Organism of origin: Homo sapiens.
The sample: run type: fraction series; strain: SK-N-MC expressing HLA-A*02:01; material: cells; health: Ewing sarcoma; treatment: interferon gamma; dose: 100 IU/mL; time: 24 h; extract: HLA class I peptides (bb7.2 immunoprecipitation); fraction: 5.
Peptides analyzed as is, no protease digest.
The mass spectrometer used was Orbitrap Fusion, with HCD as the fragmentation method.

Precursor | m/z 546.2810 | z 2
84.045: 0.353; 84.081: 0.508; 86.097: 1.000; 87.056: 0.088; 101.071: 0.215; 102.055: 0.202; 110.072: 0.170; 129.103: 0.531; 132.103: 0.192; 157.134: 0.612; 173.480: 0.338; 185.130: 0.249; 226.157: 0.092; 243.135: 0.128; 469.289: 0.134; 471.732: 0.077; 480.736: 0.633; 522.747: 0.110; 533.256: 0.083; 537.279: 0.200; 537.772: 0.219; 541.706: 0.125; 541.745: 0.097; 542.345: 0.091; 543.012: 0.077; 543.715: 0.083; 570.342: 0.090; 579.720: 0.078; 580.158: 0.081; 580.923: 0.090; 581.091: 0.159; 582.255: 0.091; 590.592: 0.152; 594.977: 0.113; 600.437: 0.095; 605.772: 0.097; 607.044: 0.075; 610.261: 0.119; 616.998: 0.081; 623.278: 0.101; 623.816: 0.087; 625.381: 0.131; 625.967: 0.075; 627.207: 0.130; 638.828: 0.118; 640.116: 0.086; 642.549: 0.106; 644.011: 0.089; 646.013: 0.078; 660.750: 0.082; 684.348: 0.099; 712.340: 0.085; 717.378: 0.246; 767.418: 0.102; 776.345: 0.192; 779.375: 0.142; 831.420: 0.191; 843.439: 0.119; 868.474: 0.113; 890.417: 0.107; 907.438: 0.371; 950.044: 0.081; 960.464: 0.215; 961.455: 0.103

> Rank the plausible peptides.
ALQRTM[Oxidation]NEI, very strong, 99%

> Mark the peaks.
immonium E-H2O 84.045; immonium L/I 86.097; immonium N 87.056; immonium Q 101.071; immonium E 102.055; y1+ 132.103; a2+ 157.134; b2+ 185.130; y2-H2O+ 243.135; b4+ 469.289; b8-H2O++ 471.732; b8++ 480.736; int. QRTM[Oxidation] 533.256; prec-H2O++ 537.279; prec-NH3++ 537.772; a5+ 542.345; b5+ 570.342; y5+ 623.278; b6+ 717.378; b7-CH4SO+ 767.418; y6+ 779.375; b7+ 831.420; y7-CH4SO+ 843.439; y7-NH3+ 890.417; y7+ 907.438; b8+ 960.464